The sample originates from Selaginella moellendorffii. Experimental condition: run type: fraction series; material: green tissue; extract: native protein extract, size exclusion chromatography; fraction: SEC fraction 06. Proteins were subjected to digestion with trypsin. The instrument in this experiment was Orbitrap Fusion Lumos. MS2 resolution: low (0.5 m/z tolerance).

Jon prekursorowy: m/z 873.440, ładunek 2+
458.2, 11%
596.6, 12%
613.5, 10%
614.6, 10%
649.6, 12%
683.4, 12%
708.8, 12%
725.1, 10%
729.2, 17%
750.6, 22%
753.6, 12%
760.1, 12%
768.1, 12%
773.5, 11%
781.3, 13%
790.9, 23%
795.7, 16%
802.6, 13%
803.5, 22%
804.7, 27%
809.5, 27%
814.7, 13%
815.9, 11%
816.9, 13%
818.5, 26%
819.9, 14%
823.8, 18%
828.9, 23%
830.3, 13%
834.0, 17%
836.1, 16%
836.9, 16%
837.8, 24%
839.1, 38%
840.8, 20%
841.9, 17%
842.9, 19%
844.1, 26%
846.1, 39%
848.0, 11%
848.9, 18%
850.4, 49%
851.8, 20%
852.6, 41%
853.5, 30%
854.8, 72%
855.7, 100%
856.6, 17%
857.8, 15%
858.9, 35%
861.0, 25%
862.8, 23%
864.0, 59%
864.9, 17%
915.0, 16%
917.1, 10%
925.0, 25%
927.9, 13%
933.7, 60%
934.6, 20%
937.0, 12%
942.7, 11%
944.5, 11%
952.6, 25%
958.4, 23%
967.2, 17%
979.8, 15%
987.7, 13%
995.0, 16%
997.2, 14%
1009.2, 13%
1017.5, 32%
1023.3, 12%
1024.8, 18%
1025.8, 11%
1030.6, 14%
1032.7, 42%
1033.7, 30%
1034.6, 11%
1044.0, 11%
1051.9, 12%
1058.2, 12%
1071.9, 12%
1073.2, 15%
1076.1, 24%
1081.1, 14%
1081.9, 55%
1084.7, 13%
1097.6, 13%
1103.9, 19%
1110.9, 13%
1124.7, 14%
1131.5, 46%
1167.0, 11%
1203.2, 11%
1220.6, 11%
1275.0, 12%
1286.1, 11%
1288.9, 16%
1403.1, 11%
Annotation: y7 (818.5) | parent-H2O(2+) (864.0) | y8 (933.7) | y8 M+1 (934.6) | y9 (1032.7) | y9 M+1 (1033.7) | y10 (1103.9) | y12 (1288.9)
Possible peptides:
1. LTENGQAVDMNVVLDK (probable, 90%)
Formula: C73H124N20O27S; Theoretical neutral mass: 1744.8665 Da; Bond coverage: 5 of 15; Precursor neutral mass: 1744.865 Da; Residues the ladder does not order: L1-N4, G5-Q6, M10-K16